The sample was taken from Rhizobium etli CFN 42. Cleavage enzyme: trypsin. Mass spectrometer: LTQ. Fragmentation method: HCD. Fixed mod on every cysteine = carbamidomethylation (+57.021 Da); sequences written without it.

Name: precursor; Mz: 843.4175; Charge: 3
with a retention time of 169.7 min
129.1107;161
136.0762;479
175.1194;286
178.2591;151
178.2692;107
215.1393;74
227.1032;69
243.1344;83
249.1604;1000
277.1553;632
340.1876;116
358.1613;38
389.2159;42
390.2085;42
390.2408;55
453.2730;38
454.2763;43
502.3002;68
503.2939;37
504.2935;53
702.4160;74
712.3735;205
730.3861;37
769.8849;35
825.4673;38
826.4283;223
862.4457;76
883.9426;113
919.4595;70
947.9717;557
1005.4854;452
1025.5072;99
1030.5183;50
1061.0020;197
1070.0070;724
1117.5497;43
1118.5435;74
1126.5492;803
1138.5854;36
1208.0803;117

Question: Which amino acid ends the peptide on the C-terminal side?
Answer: Arginine [R].

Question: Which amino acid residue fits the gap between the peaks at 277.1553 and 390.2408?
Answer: The gap comes to 113.0855. The residue that fits is leucine or isoleucine (L/I), residue mass 113.0841.

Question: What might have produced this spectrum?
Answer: LYIEDGADIDRELYCSLLVDR (confidence 0.99)

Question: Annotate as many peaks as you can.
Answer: 175.1194 y1+ +R; 389.2159 y3+ +VD; 502.3002 y4+ +L; 702.4160 y6+ +SL; 862.4457 y7+ +C; 1025.5072 y8+ +Y; 1138.5854 y9+ +L; 712.3735 y11++ +RE; 769.8849 y12++ +D; 826.4283 y13++ +I; 883.9426 y14++ +D; 919.4595 y15++ +A; 947.9717 y16++ +G; 1005.4854 y17++ +D; 1070.0070 y18++ +E; 1126.5492 y19++ +I; 1208.0803 y20++ +Y; 277.1553 b2+ +LY; 390.2408 b3+ +I; 1061.0020 y18-H2O++; 1117.5497 y19-H2O++; 249.1604 a2+; 215.1393 int IE-CO; 243.1344 int IE; 358.1613 int IED; 136.0762 imm(Y)